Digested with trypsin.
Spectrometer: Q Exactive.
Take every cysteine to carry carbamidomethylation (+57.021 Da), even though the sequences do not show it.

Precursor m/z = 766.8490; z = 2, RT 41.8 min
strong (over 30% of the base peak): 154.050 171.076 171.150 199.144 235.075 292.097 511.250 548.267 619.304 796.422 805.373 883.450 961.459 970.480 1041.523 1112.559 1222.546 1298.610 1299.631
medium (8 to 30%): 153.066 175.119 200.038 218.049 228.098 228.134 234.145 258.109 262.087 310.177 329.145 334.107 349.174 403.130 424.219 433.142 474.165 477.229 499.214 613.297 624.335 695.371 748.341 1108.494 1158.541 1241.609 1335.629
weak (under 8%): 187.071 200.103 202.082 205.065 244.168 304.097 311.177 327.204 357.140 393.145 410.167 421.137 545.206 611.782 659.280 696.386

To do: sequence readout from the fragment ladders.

The precursor m/z of 766.8490 at charge 2+ translates to a neutral mass of 1531.683 Da.

y series (read from the C-terminus; start 19.018, water plus a proton):
y2 310.177: +291.159 = possibly K + Y (order not shown)
y3 424.219: +114.042 = N
y4 511.250: +87.031 = S
y5 624.335: +113.085 = L/I
y6 695.371: +71.036 = A
y7 796.422: +101.051 = T
y8 883.450: +87.028 = S
y9 970.480: +87.030 = S
y10 1041.523: +71.043 = A
y11 1112.559: +71.036 = A
y12 1241.609: +129.050 = E
Last y ion to whole peptide (MH+): 291.08 = possibly C(+57.02) + M (order not shown)

Stepping through the b ions from the N-terminus, beginning from a proton (1.007):
b2 235.075: +234.068 = possibly M(+15.99) + S (order not shown)
b3 292.097: +57.022 = G
b4 421.137: +129.040 = E

So far the sequence reads <gap 234.068>GEAASSTALSN<gap 291.159>, with masses in place of the unread parts. Mass does not tell L from I, so L stands for either.

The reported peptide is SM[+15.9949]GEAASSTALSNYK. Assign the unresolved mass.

Gap 234.068 -> SM[+15.9949] (234.067)
Gap 291.159 -> YK (291.158)
The whole peptide comes to 1531.682 Da, against 1531.683 measured.

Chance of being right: 0.99
Fragment annotation: 171.076 b2-CH4SO, 187.071 internal GE, 202.082 internal SN, 205.065 internal M[+15.9949]G, 228.098 b3-CH4SO, 235.075 b2, 258.109 internal GEA, 292.097 b3, 310.177 y2, 329.145 internal GEAA, 334.107 internal M[+15.9949]GE, 357.140 b4-CH4SO, 393.145 a4, 403.130 b4-H2O, 421.137 b4, 424.219 y3, 474.165 b5-H2O, 477.229 y9-NH3 2+, 499.214 b6-CH4SO, 511.250 y4, 545.206 b6-H2O, 548.267 y11-NH3 2+, 624.335 y5, 695.371 y6, 796.422 y7, 883.450 y8, 970.480 y9, 1041.523 y10, 1112.559 y11, 1241.609 y12, 1298.610 y13